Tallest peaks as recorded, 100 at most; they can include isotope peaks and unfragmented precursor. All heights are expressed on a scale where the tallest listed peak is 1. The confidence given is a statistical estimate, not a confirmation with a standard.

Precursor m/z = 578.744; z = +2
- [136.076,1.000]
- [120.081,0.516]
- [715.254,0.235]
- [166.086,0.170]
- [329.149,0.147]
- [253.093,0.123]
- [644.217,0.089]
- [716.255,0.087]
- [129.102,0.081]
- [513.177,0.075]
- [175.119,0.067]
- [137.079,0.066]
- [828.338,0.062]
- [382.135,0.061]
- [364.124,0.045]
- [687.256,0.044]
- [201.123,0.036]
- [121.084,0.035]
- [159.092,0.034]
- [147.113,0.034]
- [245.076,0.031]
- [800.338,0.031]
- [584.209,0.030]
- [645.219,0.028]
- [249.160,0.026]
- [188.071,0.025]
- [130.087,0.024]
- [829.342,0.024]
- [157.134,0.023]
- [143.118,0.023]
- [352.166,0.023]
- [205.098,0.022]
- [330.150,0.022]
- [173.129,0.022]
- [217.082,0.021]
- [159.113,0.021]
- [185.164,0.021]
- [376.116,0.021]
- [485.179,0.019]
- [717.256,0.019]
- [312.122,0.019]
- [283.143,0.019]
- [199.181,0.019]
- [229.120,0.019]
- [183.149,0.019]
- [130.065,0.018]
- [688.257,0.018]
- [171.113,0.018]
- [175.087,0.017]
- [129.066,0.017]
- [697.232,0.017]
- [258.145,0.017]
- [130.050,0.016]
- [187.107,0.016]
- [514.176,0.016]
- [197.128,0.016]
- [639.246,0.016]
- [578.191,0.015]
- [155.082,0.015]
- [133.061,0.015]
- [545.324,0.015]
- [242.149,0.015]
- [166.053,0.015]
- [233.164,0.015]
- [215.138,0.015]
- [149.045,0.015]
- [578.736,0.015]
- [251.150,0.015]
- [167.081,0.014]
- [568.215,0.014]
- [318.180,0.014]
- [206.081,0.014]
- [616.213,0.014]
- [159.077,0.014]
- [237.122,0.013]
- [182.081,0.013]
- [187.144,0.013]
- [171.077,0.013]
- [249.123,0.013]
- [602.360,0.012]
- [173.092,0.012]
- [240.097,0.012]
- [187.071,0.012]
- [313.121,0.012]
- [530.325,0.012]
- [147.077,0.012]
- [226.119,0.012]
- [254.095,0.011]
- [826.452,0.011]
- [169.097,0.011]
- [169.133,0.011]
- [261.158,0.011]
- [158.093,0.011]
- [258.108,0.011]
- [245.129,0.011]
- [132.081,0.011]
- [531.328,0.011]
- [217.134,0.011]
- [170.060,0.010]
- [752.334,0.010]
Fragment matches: y(1) 166.086, y(2) 329.149, b(2) 253.093, b(3) 382.135, b(4) 513.177, b(5) 644.217, b(6) 715.254, b(7) 828.338, b(3)-18 364.124, a(4) 485.179, a(6) 687.256, a(7) 800.338, DE-28 internal 217.082, DE internal 245.076, DEM internal 376.116, F immonium 120.081, Y immonium 136.076, F immonium 13C 121.084, Y immonium 13C 137.079, b(2) 13C 254.095, y(2) 13C 330.150, b(4) 13C 514.176, b(5) 13C 645.219, a(6) 13C 688.257, b(6) 13C 716.255, b(6) 13C2 717.256, b(7) 13C 829.342
Proposed sequence: HDEMMAIYF - high, 99%
PTMs: none
Molecular formula: C52H73N11O15S2
Calculated monoisotopic mass: 1155.4729 Da
Intensity explained: 70%
Bonds covered: 7 of 8
Source protein: Acyl-coenzyme A synthetase ACSM3, mitochondrial (Acsm3, Q3UNX5)
Termini: one end was not made by the enzyme
Residues whose order the peaks leave open: H1-D2

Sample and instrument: The sample under study is from Mus musculus. Conditions of this sample: material: kidney mitochondrial membranes; genotype: wild type; health: healthy; time: age 4-5 weeks. The proteins were cleaved with trypsin. MS instrument: Q Exactive HF | fragmentation: HCD.